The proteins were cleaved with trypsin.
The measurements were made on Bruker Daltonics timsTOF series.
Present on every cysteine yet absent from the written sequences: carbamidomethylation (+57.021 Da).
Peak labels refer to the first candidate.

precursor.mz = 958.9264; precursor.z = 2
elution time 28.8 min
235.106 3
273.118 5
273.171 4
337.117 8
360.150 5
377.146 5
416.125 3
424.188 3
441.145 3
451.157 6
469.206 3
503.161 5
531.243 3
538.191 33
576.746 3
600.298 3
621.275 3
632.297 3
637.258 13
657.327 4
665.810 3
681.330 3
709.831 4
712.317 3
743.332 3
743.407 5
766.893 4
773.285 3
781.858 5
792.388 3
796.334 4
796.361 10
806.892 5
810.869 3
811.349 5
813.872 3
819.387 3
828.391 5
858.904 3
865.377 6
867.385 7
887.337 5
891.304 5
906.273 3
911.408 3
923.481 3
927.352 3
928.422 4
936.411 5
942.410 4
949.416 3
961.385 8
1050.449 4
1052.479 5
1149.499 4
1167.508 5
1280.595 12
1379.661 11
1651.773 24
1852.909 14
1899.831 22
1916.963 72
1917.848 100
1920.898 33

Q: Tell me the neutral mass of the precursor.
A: The m/z less the proton mass (1.00728), all multiplied by 2, is 1915.838 Da.

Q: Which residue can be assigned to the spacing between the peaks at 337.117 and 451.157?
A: The residue mass of asparagine (N) is 114.043, which matches the gap of 114.040.

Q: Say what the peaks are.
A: internal SNA at 273.118, y3+ at 337.117, internal SNAS at 360.150, internal NFD at 377.146, y4+ at 451.157, y5+ at 538.191, y6+ at 637.258, b13-H2O++ at 681.330, b15-H2O++ at 781.858, b7+ at 796.361, y8+ at 865.377, b8+ at 867.385, y10+ at 1050.449, b10+ at 1052.479, b11-H2O+ at 1149.499, b11+ at 1167.508, b12+ at 1280.595, b13+ at 1379.661, b16+ at 1651.773

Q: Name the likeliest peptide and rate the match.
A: GANFDKYAGQDIVSNASC
Confidence: 0.99